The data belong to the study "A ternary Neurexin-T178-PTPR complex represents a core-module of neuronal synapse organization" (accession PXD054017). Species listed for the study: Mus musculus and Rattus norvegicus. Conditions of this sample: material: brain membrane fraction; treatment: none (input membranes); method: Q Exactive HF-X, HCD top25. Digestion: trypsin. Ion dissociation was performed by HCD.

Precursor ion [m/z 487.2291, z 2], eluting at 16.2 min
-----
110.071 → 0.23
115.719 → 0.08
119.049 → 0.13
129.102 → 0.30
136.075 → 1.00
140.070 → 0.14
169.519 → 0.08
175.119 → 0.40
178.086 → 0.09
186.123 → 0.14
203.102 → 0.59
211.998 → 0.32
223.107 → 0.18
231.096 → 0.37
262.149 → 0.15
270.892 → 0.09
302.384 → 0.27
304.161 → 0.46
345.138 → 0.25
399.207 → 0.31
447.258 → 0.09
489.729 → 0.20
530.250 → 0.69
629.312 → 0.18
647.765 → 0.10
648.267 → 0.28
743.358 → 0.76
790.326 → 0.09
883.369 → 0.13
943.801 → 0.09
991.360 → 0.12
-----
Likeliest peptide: TENVMHSR - high
Calculated mass: 972.4447 Da
Error: -1.1 ppm
Matched intensity: 47%
Backbone bonds with an ion: 6 of 7
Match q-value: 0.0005
Organism: Mus musculus
Order taken from the database: T1-E2
Identified fragments: 743.36 is y6 | 530.25 is y4 | 203.10 is a2 | 175.12 is y1 | 231.10 is b2 | 399.21 is y3 | 345.14 is b3 | 110.07 is H immonium | 629.31 is y5 | 262.15 is y2